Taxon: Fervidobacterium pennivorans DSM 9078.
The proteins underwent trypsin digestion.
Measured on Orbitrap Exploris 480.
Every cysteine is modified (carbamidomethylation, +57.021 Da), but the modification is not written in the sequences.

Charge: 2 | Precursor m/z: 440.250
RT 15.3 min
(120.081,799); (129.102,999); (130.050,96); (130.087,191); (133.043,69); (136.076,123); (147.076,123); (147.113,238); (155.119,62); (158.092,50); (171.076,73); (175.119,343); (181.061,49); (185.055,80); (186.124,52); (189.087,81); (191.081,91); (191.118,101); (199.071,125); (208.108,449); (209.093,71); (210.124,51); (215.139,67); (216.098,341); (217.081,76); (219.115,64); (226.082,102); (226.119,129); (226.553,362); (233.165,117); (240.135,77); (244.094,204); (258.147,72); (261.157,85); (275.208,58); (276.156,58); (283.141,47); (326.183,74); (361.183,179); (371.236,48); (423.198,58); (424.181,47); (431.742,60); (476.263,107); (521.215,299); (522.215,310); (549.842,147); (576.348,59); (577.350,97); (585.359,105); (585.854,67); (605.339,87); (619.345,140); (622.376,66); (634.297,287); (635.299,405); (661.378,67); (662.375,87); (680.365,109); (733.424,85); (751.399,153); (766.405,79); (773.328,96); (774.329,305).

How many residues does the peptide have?
Length: 8 residues.

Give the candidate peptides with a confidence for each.
KAFGTVEK, confident

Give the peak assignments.
- 120.081: F immonium
- 129.102: y_1-H2O
- 130.087: y_1-NH3
- 147.113: y_1
- 258.147: y_2-H2O
- 276.156: y_2
- 431.742: precursor-NH3++
- 680.365: y_6
- 751.399: y_7

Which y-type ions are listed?
y1, y2, y6 and y7.

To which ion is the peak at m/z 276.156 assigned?
m/z 276.156 is y_2: the last 2 residues (EK), charge 1+.